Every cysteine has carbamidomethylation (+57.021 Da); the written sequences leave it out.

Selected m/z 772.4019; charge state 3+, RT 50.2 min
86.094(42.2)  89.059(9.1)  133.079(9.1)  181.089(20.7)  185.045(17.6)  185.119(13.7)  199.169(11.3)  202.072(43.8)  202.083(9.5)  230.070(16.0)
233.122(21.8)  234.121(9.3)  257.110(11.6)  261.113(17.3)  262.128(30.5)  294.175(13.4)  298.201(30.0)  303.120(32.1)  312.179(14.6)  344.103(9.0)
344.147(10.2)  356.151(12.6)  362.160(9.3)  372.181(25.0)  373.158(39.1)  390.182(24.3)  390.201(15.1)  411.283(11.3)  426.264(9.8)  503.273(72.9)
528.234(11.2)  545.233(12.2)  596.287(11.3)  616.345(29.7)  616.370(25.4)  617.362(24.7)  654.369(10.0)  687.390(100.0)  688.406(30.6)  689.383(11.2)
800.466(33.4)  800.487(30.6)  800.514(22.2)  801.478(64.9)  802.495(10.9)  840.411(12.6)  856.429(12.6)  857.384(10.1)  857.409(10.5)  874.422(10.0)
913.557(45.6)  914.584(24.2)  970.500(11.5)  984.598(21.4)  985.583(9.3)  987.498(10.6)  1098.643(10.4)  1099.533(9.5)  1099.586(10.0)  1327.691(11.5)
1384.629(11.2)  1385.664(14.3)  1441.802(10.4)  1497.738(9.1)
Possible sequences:
1) SNTPYPTLLNDNALLALLQDK isolated at M+1, probability 55%
2) SNTPYPTLLDDNALLALLQDK, probability 35%
More than one sequence is compatible with the scan.
Measured neutral mass: 2314.184 Da (M+1 peak)
Labelled peaks, assuming the first:
| m/z | ion |
|---|---|
| 86.09 | L/I immonium |
| 202.08 | b_2 |
| 372.18 | y_3-H2O |
| 390.20 | y_3 |
| 426.26 | int ALLQ |
| 503.27 | y_4 |
| 545.23 | b_5-H2O |
| 616.37 | y_5 |
| 687.39 | y_6 |
| 800.49 | y_7 |
| 856.43 | b_8-H2O |
| 857.41 | b_8-NH3 |
| 874.42 | b_8 |
| 913.56 | y_8 |
| 970.50 | b_9-NH3 |
| 984.60 | y_9 |
| 987.50 | b_9 |
| 1098.64 | y_10 |
| 1327.69 | y_12 |
| 1384.63 | b_13-NH3 |
| 1497.74 | b_14-NH3 |

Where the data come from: Sample conditions: organism: Helicobacter pylori. enzyme=trypsin.